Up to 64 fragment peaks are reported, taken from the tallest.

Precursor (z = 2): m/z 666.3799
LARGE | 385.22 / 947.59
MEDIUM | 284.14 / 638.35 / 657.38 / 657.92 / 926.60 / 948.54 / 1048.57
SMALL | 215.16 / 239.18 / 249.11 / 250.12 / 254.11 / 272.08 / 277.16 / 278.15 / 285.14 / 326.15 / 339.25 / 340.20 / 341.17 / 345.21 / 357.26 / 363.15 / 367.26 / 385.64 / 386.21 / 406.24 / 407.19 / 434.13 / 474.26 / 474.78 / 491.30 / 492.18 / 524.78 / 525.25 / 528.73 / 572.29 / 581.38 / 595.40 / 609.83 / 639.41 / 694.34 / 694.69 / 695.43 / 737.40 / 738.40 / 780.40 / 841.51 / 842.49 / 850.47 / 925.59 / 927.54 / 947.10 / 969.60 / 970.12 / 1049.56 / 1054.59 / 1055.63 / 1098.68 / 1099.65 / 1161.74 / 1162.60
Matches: {"GLLTPIVFGAESK": "secure, 99%"}
Elemental formula: C62H102N14O18
Monoisotopic mass: 1330.7497 Da
Error: -3.3 ppm
Intensity explained: 73%
Bonds covered: 7 of 12
Source protein: Acetyltransferase component of pyruvate dehydrogenase complex (AB1Y20_005809, A0AB34J0U7)
Precursor neutral mass: 1330.745 Da
Ion assignments: 284.14 -> b3; 357.26 -> a4; 363.15 -> y3; 367.26 -> b4-H2O; 385.22 -> b4; 491.30 -> y5; 492.18 -> y5 iso1; 524.78 -> y10^2+; 581.38 -> y11^2+; 595.40 -> b6; 638.35 -> y6; 639.41 -> y6 iso1; 657.38 -> precursor-H2O^2+; 694.34 -> b7; 737.40 -> y7; 738.40 -> y7 iso1; 841.51 -> b8; 842.49 -> b8 iso1; 947.59 -> y9; 948.54 -> y9 iso1; 969.60 -> b10; 1048.57 -> y10; 1049.56 -> y10 iso1; 1161.74 -> y11; 1162.60 -> y11 iso1

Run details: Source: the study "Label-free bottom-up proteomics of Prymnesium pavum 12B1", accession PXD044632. Taxonomy: Prymnesium parvum. Proteins were subjected to digestion with trypsin. Instrument: Orbitrap Fusion (fragmentation by CID). Fragments were measured at unit resolution, so match them within 0.5 m/z.